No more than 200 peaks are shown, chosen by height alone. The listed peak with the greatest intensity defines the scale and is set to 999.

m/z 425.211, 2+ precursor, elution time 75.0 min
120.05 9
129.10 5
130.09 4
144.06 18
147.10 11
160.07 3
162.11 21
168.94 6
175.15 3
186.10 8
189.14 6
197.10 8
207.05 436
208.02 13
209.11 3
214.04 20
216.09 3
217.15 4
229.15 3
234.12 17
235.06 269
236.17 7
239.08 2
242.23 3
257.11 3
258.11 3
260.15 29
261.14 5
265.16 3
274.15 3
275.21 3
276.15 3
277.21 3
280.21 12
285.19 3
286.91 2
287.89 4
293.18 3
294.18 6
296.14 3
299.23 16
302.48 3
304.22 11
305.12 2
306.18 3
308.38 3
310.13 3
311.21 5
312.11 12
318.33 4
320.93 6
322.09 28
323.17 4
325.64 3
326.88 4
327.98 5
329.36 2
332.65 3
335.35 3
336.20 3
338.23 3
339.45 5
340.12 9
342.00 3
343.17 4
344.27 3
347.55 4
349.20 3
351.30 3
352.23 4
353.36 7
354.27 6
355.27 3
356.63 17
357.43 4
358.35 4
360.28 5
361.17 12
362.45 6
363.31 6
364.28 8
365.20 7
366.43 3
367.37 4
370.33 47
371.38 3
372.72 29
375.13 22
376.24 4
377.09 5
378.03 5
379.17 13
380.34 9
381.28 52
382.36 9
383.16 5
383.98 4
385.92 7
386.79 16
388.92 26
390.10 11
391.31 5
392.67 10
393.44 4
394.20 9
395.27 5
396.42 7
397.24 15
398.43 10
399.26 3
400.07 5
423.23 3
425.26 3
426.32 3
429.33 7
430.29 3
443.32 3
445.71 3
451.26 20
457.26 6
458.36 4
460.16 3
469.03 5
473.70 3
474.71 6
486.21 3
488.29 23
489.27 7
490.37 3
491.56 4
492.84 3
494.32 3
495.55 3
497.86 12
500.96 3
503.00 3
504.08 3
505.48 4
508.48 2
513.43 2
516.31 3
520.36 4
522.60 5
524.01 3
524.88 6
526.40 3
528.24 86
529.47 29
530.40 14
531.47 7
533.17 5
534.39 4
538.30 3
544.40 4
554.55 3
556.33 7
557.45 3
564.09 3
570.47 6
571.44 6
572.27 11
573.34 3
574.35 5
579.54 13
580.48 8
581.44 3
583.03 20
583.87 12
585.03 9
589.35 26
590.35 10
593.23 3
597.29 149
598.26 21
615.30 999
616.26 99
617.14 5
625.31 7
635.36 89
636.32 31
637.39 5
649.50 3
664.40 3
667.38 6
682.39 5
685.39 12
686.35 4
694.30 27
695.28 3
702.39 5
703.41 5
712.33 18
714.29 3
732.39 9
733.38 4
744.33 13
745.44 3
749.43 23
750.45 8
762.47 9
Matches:
* SFSFFSK (high)
Modified residues: none | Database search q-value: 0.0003 | Protein: P97 cilium adhesin paralog (mhp271, Q601D1) | Protein's organism: Mesomycoplasma hyopneumoniae | Neutral mass: 848.407 Da
Ions assigned:
615.30 y5
207.05 a2
235.06 b2
597.29 y5-18
616.26 b5
528.24 y4
381.28 y3
372.72 y6-18^2+
322.09 b3
451.26 b4-18
382.36 y3 13C
617.14 b5 13C

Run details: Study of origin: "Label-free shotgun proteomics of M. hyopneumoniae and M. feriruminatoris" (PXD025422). The study's record names Mesomycoplasma hyopneumoniae 232 and Mycoplasma feriruminatoris. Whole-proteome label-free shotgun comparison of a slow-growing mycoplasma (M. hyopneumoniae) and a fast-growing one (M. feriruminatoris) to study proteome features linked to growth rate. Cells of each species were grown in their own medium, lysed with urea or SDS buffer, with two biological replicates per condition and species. Sample conditions: strain: 232; material: cells; medium: Hayflick medium without glucose with 0.5% sodium pyruvate; time: 48 h growth. The sample was digested using trypsin. Mass spectrometer: LTQ Orbitrap Velos. Fragmentation method: CID. Fragment tolerance: 0.5 m/z.